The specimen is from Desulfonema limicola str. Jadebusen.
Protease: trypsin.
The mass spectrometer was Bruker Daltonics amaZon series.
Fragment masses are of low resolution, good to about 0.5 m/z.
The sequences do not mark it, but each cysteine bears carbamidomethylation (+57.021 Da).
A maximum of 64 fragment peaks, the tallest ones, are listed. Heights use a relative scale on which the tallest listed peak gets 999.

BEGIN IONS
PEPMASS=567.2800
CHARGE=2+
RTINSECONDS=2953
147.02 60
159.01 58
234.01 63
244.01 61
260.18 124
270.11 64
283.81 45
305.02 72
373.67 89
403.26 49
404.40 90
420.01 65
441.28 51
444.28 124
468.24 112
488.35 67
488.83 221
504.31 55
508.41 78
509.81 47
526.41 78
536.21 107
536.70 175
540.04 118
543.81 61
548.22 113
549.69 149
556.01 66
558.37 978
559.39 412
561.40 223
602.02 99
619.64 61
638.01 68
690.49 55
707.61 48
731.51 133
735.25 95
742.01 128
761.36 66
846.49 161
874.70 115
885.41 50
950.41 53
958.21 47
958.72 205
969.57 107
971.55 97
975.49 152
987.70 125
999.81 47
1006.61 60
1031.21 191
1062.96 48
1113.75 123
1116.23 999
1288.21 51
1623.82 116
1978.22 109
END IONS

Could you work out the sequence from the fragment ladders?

The precursor at m/z 567.2800, charge 2+, has a neutral mass of 1132.545 Da.

y ladder from the C-terminus, baseline water + proton = 19.018:
y1 147.02: +128.00 = K/Q
y? 444.28: +297.26 = a gap that could be C(+57.02) + H
y? 731.51: +287.23 = a gap that could be M + R, or T + W
y? 846.49: +114.98 = D
y? 975.49: +129.00 = E
From: last y ion; to: whole peptide (MH+); difference: 158.06 = a gap that could be A + S, or G + T

Take a proton (1.007) as the start and read the b series from the N-terminus:
b2 159.01: +158.00 = a gap that could be A + S, or G + T
b4 403.26: +244.25 = a gap that could be D + E, or F + P, or L/I + M, or M(+15.99) + P
b5 504.31: +101.05 = T
b? 690.49: +186.18 = a gap that could be W, or A + D, or E + G, or S + V
b? 761.36: +70.87 = A
b? 874.70: +113.34 = L/I
b? 987.70: +113.00 = L/I
Last b -> MH+ - H2O (whole peptide): 127.84 = K/Q

Reading, N- to C-terminus: [158.00]EDT[186.18]ALL(K/Q) (unresolved stretches are given as masses). Leu and Ile weigh the same, so both are written L.

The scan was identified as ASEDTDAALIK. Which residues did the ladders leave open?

Gap 158.00 -> AS (158.069)
Gap 186.18 -> DA (186.064)
Total: 1132.561 Da calculated, 1132.545 Da from the precursor.

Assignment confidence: confident, 99%
Fragment annotation: 147.02 y1 | 444.28 y4 | 731.51 y7 | 846.49 y8 | 975.49 y9 | 488.35 y9(2+) | 159.01 b2 | 403.26 b4 | 504.31 b5 | 690.49 b7 | 761.36 b8 | 874.70 b9 | 987.70 b10 | 270.11 b3-H2O | 969.57 b10-H2O | 260.18 y2 or a3 | 558.37 prec-H2O(2+)